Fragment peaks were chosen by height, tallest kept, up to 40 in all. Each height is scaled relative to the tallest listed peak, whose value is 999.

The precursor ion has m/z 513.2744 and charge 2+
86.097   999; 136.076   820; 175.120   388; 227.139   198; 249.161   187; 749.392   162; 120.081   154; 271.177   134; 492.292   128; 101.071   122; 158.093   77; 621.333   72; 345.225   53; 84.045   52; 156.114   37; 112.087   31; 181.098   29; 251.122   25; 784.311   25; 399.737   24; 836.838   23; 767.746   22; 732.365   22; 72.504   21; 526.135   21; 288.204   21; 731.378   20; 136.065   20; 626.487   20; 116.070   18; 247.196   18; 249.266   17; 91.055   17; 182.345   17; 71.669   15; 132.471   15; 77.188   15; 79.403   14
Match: LYQEFGIR
How sure: 99%
Mods: none | Precursor error: +0.1 ppm | From protein: Mitochondrial carnitine/acylcarnitine carrier protein (Slc25a20, Q9Z2Z6) | Organism: Mus musculus
Labelled peaks: 84.05 is immonium E-H2O | 86.10 is immonium L/I | 101.07 is immonium Q | 112.09 is immonium R-NH3 | 120.08 is immonium F | 136.08 is immonium Y | 158.09 is y1-NH3 | 175.12 is y1 | 249.16 is a2 | 271.18 is y2-NH3 | 288.20 is y2 | 345.23 is y3 | 492.29 is y4 | 621.33 is y5 | 731.38 is y6-H2O | 732.37 is y6-NH3 | 749.39 is y6

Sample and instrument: The sample material stems from Mus musculus. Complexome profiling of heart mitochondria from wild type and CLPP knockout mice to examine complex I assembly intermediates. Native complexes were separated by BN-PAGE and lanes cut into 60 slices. Sample conditions: material: heart mitochondria; extract: digitonin, BN-PAGE gel slices. The protease here was trypsin. Acquisition instrument: Q Exactive. Where isotope peaks gave a fragment's charge, it was converted to its singly charged m/z.